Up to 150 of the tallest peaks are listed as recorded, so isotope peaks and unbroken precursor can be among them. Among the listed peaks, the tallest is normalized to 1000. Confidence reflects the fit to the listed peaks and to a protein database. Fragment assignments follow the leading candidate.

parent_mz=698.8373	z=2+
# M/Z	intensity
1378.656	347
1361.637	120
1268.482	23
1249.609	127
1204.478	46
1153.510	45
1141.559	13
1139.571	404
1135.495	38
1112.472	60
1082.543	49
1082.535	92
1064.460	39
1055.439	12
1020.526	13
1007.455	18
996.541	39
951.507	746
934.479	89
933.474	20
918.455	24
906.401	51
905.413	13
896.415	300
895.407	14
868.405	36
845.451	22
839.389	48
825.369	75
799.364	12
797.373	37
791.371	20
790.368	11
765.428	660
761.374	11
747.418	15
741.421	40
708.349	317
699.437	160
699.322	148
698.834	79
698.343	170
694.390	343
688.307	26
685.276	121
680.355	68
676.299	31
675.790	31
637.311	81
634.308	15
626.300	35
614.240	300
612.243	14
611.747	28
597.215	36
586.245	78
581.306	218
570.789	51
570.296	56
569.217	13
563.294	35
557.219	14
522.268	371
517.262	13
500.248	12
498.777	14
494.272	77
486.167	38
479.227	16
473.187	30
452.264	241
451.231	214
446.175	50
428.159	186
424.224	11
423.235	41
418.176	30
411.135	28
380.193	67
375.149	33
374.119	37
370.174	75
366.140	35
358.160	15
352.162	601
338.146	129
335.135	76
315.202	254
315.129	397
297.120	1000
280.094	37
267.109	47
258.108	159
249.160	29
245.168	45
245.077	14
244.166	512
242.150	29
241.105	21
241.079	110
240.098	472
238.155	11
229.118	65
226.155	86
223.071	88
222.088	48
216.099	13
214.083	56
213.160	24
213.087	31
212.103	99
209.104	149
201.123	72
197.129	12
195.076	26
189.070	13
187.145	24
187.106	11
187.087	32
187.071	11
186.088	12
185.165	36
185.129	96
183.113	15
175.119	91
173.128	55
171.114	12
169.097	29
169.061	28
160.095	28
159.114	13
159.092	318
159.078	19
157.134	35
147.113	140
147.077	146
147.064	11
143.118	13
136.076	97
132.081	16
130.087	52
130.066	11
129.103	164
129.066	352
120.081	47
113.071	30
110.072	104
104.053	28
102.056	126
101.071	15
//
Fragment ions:
* 147.113 = y1
* 244.166 = y2
* 315.202 = y3
* 452.264 = y4
* 581.306 = y5
* 694.390 = y6
* 765.428 = y7
* 951.507 = y8
* 1082.543 = y9
* 1139.571 = y10
* 570.296 = y10++
* 258.108 = b2
* 315.129 = b3
* 446.175 = b4
* 1153.510 = b10
* 129.103 = y1-H2O
* 130.087 = y1-NH3
* 226.155 = y2-H2O
* 563.294 = y5-H2O
* 747.418 = y7-H2O
* 934.479 = y8-NH3
* 1249.609 = y11-H2O
* 240.098 = b2-H2O
* 241.079 = b2-NH3
* 297.120 = b3-H2O
* 428.159 = b4-H2O
* 614.240 = b5-H2O
* 685.276 = b6-H2O
* 1064.460 = b9-H2O
* 1135.495 = b10-H2O
* 102.056 = a1
* 418.176 = a4
* 157.134 = int AL-CO
* 169.097 = int AP
* 185.129 = int AL
* 186.088 = int QG
* 189.070 = int GM
* 209.104 = int HA
* 267.109 = int EH
* 338.146 = int EHA
* 375.149 = int GMW
* 380.193 = int LEH
* 451.231 = int ALEH
* 500.248 = int WALE
* 101.071 = imm Q
* 104.053 = imm M
* 110.072 = imm H
* 159.092 = imm W
* 160.095 = imm W M+1
* 245.168 = y2 M+1
Proposed sequence: EQGMWALEHAPK
Conf.: confident
Chemical formula: C62H93N17O18S | Monoisotopic mass: 1395.6605 Da | Precursor error: -0.3 ppm | Matched intensity: 58% | Bond coverage: 10 of 11 | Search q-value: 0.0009 | Protein's organism: Sordaria macrospora | Residues whose order the peaks leave open: E1-Q2

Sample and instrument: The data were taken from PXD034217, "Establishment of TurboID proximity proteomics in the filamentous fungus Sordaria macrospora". Biological source: Sordaria macrospora. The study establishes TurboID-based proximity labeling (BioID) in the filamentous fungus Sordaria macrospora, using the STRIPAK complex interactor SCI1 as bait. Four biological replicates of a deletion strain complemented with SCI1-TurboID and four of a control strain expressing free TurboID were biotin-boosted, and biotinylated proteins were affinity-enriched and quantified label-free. The sample: material: mycelium; medium: Sordaria Westergaard's medium with 50 nM biotin and 40 mg/L arginine; time: 4 days growth; treatment: biotin boost 10 µM, 30 min; extract: biotin affinity purification (Strep-Tactin). Proteins were digested with trypsin. The experiment used Q Exactive HF as its mass spectrometer. Charge deconvolution was applied to those fragments whose charge was readable.